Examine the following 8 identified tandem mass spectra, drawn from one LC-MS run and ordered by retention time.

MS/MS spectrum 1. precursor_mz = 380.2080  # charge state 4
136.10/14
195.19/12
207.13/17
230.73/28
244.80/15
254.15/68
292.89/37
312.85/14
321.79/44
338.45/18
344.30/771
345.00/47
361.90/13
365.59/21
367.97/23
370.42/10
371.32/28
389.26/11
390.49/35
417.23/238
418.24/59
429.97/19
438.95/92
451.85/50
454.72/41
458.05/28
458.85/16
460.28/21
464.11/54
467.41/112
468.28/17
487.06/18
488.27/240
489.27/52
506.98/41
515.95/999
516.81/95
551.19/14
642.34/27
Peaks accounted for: b2 = 254.15, b3 = 417.23, a4 = 460.28, y10 3+ or b10 3+ = 344.30, y8 2+ or b8 2+ = 438.95, y9 2+ or b9 2+ = 467.41, y4 or b4 = 488.27, y10 2+ or b10 2+ = 515.95, b3 M+1 = 418.24
Potential peptides:
  RPYAPGPHGPGQRK (0.99)
Molecular formula: C67H104N24O17
Monoisotopic mass: 1516.8011 Da
Share of listed intensity explained: 75%
Protein match: Small ribosomal subunit protein uS4 (rpsD, P21466)
Measured neutral mass: 1516.803 Da

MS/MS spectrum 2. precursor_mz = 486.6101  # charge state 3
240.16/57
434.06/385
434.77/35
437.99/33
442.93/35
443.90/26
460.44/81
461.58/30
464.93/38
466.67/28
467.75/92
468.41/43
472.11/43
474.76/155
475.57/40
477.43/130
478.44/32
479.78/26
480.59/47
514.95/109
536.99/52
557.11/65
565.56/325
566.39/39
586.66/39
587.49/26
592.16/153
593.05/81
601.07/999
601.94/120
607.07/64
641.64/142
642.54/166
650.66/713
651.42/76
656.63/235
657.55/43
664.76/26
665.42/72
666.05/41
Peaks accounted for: y9 2+ = 514.95, y10 2+ = 565.56, y11 2+ = 601.07, y12 2+ = 650.66, y12 3+ = 434.06, y13 3+ = 467.75, b13 2+ = 656.63, y8-H2O 2+ = 477.43, b3-H2O = 240.16
Potential peptides:
  GTVATGRVERGQVK (0.99)
Molecular formula: C60H108N22O20
Monoisotopic mass: 1456.8110 Da
Share of listed intensity explained: 62%
Protein match: Elongation factor Tu (tuf, P33166)
Measured neutral mass: 1456.808 Da

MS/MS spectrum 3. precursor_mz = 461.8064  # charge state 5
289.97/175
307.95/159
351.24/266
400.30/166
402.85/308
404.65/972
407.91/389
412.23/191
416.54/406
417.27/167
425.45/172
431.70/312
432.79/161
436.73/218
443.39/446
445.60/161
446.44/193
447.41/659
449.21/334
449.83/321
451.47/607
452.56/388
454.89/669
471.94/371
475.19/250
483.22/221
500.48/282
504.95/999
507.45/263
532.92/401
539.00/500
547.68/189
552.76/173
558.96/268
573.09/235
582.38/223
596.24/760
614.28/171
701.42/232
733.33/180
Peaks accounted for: y4 = 412.23, y5 = 483.22, y6 = 614.28, y6 2+ = 307.95, y7 = 701.42, y7 2+ = 351.24, y8 2+ = 407.91, y9 2+ = 443.39, y10 2+ = 471.94, y11 2+ = 507.45, y16 3+ = 539.00, b2 = 289.97, b10 2+ = 582.38, b11 3+ = 431.70, y18 3+ or y6-H2O = 596.24
Potential peptides:
  C(cam)ETEGNPHTHEAGALSMAHAGK (0.99)
Molecular formula: C93H145N31O34S2
Monoisotopic mass: 2304.0012 Da
Share of listed intensity explained: 35%
Protein match: Peptidyl-prolyl cis-trans isomerase B (ppiB, P35137)
Measured neutral mass: 2303.996 Da

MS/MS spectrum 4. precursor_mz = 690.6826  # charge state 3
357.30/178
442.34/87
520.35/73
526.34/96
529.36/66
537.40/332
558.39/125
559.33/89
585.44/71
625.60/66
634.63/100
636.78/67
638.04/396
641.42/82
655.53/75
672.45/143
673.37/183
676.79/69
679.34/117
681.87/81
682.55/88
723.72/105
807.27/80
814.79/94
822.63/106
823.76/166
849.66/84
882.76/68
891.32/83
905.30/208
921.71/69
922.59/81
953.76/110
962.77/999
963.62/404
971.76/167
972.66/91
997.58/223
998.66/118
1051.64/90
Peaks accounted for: y4 = 526.34, y8 2+ = 537.40, b9 = 997.58, b12 2+ = 723.72, b14 2+ = 823.76, b15 2+ = 905.30, b16 2+ = 962.77, b9 M+1 = 998.66
Potential peptides:
  GLIRAGQWDYERVTYDK (0.90)
Molecular formula: C93H140N26O28
Monoisotopic mass: 2069.0330 Da
Share of listed intensity explained: 38%
Protein match: Uncharacterized protein YlbA (ylbA, O34743)
Measured neutral mass: 2069.026 Da

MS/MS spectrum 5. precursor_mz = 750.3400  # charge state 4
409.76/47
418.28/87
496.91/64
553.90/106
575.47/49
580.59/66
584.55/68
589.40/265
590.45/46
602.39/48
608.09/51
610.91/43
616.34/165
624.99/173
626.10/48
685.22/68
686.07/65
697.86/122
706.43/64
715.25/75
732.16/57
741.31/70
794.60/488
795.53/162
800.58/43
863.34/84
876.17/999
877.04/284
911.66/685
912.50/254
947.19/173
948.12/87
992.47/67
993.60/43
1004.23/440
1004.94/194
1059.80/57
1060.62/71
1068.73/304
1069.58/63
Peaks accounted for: y13 2+ = 794.60, y14 2+ = 876.17, y15 2+ = 911.66, y16 2+ = 947.19, y17 2+ = 1004.23, y18 2+ = 1068.73, b7 = 863.34, b8 = 992.47, b8 2+ = 496.91, b9 2+ = 553.90, b10 2+ = 589.40, b11 2+ = 624.99, b12 2+ = 706.43, b8 M+1 = 993.60
Potential peptides:
  VYRGC(cam)NIENAAYSMC(cam)NC(cam)AERTALFK (0.90)
Molecular formula: C125H196N38O40S4
Monoisotopic mass: 2997.3354 Da
Share of listed intensity explained: 62%
Measured neutral mass: 2997.331 Da

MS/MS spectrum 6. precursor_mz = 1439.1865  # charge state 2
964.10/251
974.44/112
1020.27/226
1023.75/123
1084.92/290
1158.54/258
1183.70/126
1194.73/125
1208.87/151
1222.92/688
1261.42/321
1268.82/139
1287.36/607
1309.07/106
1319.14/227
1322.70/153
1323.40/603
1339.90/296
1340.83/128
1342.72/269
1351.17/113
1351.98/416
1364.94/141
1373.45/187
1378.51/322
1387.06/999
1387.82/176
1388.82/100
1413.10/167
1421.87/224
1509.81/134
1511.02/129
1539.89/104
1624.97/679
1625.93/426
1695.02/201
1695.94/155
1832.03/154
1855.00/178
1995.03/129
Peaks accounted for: y10 = 1023.75, y16 = 1695.02, y17 = 1832.03, y18 = 1995.03, y23 2+ = 1261.42, b10 = 1183.70, b11 = 1339.90, b13 = 1509.81, b14 = 1624.97, b16 = 1855.00, b18 2+ = 1020.27, b19 2+ = 1084.92, b21 2+ = 1222.92, b22 2+ = 1287.36, b25 2+ = 1387.06, b11-NH3 = 1322.70, b11 M+1 = 1340.83, b14 M+1 = 1625.93, y16 M+1 = 1695.94
Potential peptides:
  IQDAVLNEYHRLGDTEALEFEEAGAS (0.90)
Molecular formula: C124H189N33O46
Monoisotopic mass: 2876.3464 Da
Share of listed intensity explained: 58%
Protein match: Putative septation protein SpoVG (spoVG, P28015)
Measured neutral mass: 2876.358 Da

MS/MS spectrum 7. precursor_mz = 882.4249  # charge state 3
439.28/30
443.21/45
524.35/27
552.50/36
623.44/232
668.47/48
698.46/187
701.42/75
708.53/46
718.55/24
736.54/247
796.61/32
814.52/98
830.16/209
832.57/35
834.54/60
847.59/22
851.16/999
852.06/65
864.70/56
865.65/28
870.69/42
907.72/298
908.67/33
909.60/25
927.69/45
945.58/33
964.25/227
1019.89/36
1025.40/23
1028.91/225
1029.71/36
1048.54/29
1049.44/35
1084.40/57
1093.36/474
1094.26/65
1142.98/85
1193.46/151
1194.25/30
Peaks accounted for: y8 = 1025.40, y15 2+ = 851.16, y16 2+ = 907.72, y17 2+ = 964.25, y18 2+ = 1028.91, y19 2+ = 1093.36, y20 2+ = 1142.98, b7 = 832.57, b8 = 945.58, b4-H2O = 443.21, b7-H2O = 814.52, b21 2+ or y21 2+ = 1193.46
Potential peptides:
  EMTVEELLPGAFSSEDLHDERKL (0.90)
Molecular formula: C114H181N29O41S
Monoisotopic mass: 2644.2690 Da
Share of listed intensity explained: 59%
Protein match: Cytidine deaminase (cdd, P19079)
Measured neutral mass: 2644.253 Da

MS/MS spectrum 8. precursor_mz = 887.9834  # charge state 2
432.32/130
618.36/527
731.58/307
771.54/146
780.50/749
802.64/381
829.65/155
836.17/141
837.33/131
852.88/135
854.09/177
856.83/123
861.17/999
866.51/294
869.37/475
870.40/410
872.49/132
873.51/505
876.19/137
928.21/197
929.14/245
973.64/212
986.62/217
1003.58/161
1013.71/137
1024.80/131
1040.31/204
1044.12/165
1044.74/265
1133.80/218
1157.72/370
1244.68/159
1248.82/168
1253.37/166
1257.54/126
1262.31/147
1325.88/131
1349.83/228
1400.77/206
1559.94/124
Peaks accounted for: y4 = 432.32, y6 = 618.36, y7 = 731.58, y8 = 802.64, y9 = 873.51, y10 = 986.62, y11 = 1133.80, y12 = 1248.82, y13 = 1349.83, y15 = 1559.94, y15 2+ = 780.50, b9 = 973.64, b10 = 1044.74, b11 = 1157.72, b12 = 1244.68, b14 = 1400.77, b7-H2O = 771.54, b13-H2O = 1325.88
Potential peptides:
  TNPITDFLAAISVGIDK (0.99)
Molecular formula: C80H131N19O26
Monoisotopic mass: 1773.9513 Da
Share of listed intensity explained: 50%
Protein match: Ribonuclease PH (rph, P28619)
Measured neutral mass: 1773.952 Da

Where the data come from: Organism(s): Bacillus subtilis subsp. subtilis str. 168. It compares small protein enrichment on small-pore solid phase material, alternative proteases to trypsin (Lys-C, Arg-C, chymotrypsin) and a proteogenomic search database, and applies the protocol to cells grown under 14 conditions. The sample: strain: 168 trp+; material: cells (intracellular proteins); extract: Lys-C digest; method: LTQ Orbitrap Elite, CID. Cleavage enzyme: trypsin. Fragmentation mode: CID. Fragment masses are of low resolution, good to about 0.5 m/z.